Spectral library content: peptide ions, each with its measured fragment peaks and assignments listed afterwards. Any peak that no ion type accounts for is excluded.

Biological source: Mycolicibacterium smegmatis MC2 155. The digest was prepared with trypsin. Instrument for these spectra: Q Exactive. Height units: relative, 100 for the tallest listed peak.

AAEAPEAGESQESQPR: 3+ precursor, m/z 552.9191
115.087	52	a_2
143.081	75	b_2
175.119	36	y_1
240.098	13	int. EAG-H2O
244.129	12	a_3
255.144	48	y_2-NH3
258.107	23	int. EAG
272.124	59	b_3
272.171	83	y_2
298.139	54	int. EAP
327.130	11	int. ESQ-H2O
343.160	18	b_4
345.139	12	int. ESQ
355.160	15	int. PEAG
400.230	15	y_3
484.204	21	int. PEAGE
487.262	100	y_4
569.257	12	b_6
598.291	15	y_5-H2O
616.303	100	y_5
657.801	15	y_12^2
727.334	31	y_6-NH3
744.363	31	y_6
814.369	14	y_7-NH3
831.394	58	y_7
1017.460	28	y_9
1088.494	31	y_10
1217.545	15	y_11
Estimated confidence: 99%

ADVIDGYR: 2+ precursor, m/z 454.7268
72.081	100	immonium V
86.097	43	immonium L/I
136.075	14	immonium Y
158.092	9	y_1-NH3
159.076	9	a_2
175.119	15	y_1
187.071	16	b_2
286.140	8	b_3
395.203	41	y_3
510.231	24	y_4
623.310	22	y_5
722.378	5	y_6
Estimated confidence: 98%